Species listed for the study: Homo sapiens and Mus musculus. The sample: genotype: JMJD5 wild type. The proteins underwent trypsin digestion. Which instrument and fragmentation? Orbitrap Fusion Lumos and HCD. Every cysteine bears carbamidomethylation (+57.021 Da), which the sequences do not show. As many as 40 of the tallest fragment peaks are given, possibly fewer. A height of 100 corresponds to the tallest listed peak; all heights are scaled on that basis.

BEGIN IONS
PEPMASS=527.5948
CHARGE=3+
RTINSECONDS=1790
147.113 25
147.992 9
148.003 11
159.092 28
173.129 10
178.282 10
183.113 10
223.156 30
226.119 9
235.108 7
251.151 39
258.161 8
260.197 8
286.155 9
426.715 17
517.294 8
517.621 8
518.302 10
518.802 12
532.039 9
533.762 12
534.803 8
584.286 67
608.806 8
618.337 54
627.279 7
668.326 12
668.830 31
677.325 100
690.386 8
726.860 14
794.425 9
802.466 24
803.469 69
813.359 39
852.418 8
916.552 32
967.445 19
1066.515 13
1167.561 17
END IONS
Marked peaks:
147.113	y1 +K
852.418	y6
426.715	y6(2+)
967.445	y7 +D
1066.515	y8 +V
533.762	y8(2+)
1167.561	y9 +T
584.286	y9(2+)
677.325	y10(2+) +W
726.860	y11(2+) +V
668.326	y10-H2O(2+)
258.161	internal VW-CO
286.155	internal VW
159.092	Imm-W
Possible identities:
  GAVWTVDEREYQK, probability 0.99
Formula: C70H105N19O23; Calculated monoisotopic mass: 1579.7631 Da; Matched intensity: 42%